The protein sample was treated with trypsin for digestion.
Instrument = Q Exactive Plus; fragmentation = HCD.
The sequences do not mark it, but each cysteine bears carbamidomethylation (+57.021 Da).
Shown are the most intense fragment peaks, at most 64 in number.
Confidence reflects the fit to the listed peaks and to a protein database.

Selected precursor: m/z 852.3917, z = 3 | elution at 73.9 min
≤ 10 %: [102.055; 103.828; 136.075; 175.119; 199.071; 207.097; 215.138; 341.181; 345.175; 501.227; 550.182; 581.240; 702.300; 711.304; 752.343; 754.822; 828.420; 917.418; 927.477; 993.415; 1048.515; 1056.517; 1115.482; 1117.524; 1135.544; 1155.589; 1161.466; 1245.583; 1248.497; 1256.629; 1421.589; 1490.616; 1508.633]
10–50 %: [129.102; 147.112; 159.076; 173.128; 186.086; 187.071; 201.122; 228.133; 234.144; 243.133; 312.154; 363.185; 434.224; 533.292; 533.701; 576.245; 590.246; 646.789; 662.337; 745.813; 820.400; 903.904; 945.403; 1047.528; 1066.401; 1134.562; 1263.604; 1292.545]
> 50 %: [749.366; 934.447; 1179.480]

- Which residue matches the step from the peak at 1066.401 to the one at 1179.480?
  The gap equals 113.079 and corresponds to leucine or isoleucine (L/I), which has a residue mass of 113.084.

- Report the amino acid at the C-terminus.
  Residue: lysine (K).

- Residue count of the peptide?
  It contains 24 residues.

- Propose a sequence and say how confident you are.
  GETDM[+15.9949]GSKEDIIESINASEVAESK
ID confidence: 0.99

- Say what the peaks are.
  imm. E 102.055
y1-H2O 129.102
y1 147.112
a2 159.076
int SI-CO 173.128
int NA 186.086
b2 187.071
int SI 201.122
int IE-CO 215.138
int IN 228.133
y2 234.144
int IE 243.133
y3-H2O 345.175
y3 363.185
y4 434.224
y5 533.292
b10²⁺ 533.701
b5 550.182
b11-H2O²⁺ 581.240
b11²⁺ 590.246
b12²⁺ 646.789
y6 662.337
b13-H2O²⁺ 702.300
b13²⁺ 711.304
b14-H2O²⁺ 745.813
y7 749.366
b14²⁺ 754.822
y8 820.400
b17²⁺ 903.904
y9-NH3 917.418
y9 934.447
y10 1047.528
b10 1066.401
b11-CH4SO 1115.482
y11-NH3 1117.524
y11 1134.562
b11-H2O 1161.466
b11 1179.480
y12-H2O 1245.583
y12 1263.604
b14-H2O 1490.616
b14 1508.633